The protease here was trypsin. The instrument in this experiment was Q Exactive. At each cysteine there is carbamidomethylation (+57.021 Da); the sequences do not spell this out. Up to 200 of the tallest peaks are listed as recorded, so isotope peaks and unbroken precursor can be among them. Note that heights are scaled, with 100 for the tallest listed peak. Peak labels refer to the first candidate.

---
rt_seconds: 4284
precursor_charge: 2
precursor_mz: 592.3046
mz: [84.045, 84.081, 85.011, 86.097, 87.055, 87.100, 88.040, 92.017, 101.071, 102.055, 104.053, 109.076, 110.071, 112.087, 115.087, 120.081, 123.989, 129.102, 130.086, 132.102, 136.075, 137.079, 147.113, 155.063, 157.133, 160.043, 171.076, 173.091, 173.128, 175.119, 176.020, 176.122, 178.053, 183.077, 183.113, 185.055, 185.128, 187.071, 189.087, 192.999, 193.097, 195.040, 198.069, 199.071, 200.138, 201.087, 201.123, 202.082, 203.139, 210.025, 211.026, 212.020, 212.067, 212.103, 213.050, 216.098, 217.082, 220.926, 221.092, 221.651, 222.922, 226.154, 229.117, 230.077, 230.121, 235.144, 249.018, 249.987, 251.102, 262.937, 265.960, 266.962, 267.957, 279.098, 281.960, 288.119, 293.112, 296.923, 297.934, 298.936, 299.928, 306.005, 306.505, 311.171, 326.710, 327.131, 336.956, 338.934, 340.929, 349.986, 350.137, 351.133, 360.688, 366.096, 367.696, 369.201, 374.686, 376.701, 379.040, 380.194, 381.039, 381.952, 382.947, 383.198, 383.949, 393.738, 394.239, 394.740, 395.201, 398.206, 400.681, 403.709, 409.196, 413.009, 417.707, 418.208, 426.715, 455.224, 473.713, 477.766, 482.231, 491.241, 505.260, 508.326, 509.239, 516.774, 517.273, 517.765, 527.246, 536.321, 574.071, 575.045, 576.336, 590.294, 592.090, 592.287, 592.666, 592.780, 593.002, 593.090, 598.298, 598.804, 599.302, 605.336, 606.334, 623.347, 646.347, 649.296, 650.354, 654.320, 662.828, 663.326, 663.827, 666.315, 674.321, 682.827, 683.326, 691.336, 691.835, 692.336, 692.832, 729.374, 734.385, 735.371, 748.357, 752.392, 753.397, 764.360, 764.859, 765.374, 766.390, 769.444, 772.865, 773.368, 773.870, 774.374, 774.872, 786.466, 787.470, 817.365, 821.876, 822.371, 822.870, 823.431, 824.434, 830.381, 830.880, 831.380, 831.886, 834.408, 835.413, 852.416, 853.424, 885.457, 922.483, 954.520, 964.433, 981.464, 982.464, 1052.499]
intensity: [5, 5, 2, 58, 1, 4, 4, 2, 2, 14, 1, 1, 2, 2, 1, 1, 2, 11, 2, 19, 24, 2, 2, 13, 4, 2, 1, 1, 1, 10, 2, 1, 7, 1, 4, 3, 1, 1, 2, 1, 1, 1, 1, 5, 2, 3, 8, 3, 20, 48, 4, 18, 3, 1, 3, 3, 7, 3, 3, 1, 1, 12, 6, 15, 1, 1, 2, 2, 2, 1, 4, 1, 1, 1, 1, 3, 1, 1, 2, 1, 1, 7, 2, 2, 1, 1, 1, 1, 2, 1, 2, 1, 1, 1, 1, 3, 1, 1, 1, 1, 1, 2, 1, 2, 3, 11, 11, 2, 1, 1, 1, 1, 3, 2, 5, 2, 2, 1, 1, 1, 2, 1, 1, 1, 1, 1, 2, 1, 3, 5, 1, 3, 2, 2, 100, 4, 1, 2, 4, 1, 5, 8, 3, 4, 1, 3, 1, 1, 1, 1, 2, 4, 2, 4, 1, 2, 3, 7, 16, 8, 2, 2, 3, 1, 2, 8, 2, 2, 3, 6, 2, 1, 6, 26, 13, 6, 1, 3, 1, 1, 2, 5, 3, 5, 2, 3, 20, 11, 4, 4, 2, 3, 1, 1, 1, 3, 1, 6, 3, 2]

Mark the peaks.
132.102 y1 +L, 203.139 y2 +A, 729.374 y7, 954.520 y9 +PK, 477.766 y9++, 230.077 b2 +DN, 327.131 b3 +P, 455.224 b4 +K, 666.315 b6 +PN, 765.374 b7 +V, 383.198 b7++, 852.416 b8 +S, 426.715 b8++, 981.464 b9 +E, 491.241 b9++, 1052.499 b10 +A, 185.128 y2-H2O, 212.067 b2-H2O, 213.050 b2-NH3, 649.296 b6-NH3, 748.357 b7-NH3, 374.686 b7-NH3++, 834.408 b8-H2O, 417.707 b8-H2O++, 964.433 b9-NH3, 482.231 b9-H2O++, 88.040 a1, 202.082 a2, 288.119 internal-SEA, 311.171 internal-PNV, 398.206 internal-PNVS, 527.246 internal-PNVSE, 536.321 internal-PKPNV, 623.347 internal-PKPNVS, 84.045 Imm-E-H2O, 84.081 Imm-K-NH3, 86.097 Imm-L/I, 87.055 Imm-N, 102.055 Imm-E, 87.100 Imm-L/I isotope, 418.208 b8-H2O++ isotope, 835.413 b8-H2O isotope, 853.424 b8 isotope, 982.464 b9 isotope

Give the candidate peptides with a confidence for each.
DNPKPNVSEAL, 0.90

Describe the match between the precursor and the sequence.
Expected m/z 592.3013; deviation +5.6 ppm.

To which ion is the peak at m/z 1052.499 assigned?
m/z 1052.499 represents b10, namely the first 10 residues (DNPKPNVSEA), charge 1+.

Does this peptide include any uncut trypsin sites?
None were missed.